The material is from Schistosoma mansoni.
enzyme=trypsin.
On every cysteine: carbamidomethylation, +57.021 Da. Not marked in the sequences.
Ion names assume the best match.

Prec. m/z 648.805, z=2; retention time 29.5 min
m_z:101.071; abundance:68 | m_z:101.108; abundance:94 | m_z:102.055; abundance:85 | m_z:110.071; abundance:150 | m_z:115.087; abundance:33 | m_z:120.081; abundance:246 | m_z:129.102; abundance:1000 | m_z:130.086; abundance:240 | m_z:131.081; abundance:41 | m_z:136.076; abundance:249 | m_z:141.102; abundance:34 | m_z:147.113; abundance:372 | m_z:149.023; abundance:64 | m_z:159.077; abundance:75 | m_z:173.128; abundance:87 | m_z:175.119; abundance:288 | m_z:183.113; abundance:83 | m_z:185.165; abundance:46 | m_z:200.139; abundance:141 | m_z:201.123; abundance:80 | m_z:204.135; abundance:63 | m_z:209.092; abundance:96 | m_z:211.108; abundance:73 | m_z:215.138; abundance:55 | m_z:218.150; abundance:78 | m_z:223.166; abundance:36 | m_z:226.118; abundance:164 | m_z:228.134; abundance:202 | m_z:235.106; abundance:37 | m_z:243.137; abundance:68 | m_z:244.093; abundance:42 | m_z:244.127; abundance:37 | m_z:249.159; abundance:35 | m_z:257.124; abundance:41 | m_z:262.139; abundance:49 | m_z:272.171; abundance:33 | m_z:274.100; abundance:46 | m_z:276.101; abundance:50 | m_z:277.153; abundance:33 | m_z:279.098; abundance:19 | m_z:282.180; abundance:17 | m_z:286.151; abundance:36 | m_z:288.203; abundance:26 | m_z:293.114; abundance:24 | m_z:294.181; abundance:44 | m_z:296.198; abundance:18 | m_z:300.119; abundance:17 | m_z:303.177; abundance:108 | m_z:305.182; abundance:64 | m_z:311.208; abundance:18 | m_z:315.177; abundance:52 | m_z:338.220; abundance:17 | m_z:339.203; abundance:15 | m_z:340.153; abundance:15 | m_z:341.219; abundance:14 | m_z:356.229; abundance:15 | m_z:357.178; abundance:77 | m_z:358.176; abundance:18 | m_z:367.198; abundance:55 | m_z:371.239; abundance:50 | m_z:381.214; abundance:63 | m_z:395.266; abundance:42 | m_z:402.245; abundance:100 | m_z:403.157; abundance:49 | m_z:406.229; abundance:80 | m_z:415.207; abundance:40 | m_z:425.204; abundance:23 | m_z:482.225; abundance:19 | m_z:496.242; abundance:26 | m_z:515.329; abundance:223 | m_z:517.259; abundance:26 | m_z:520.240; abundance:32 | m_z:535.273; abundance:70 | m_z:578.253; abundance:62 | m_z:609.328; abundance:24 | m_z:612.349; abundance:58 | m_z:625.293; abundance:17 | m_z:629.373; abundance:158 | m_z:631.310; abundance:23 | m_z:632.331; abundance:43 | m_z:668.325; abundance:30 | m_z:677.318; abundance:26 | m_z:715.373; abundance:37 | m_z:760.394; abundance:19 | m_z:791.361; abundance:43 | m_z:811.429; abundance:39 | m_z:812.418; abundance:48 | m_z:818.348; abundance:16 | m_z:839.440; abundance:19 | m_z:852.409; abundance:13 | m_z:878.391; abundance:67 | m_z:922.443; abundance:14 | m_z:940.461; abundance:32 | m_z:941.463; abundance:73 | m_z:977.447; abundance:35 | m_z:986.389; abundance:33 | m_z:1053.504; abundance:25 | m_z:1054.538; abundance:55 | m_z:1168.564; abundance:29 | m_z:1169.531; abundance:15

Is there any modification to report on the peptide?
Yes. Present: deamidation on N8.

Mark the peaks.
* 147.113 = y(1)
* 294.181 = y(2)
* 381.214 = y(3)
* 496.242 = y(4)
* 609.328 = y(5)
* 852.409 = y(7)
* 244.127 = b(2)
* 129.102 = y(1)-H2O
* 130.086 = y(1)-NH3
* 277.153 = y(2)-NH3
* 226.118 = b(2)-H2O
* 101.108 = a(1)
* 102.055 = Imm-E
* 120.081 = Imm-F

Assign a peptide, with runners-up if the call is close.
KDSNNELN[+0.9840]SFK
Assignment confidence: confident, 98%

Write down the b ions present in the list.
b2.

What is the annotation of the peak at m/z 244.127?
The ion b(2) accounts for m/z 244.127: the first 2 residues (KD), charge 1+.

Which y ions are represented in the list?
y1, y2, y3, y4, y5 and y7.

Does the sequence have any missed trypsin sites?
1 altogether: after K1.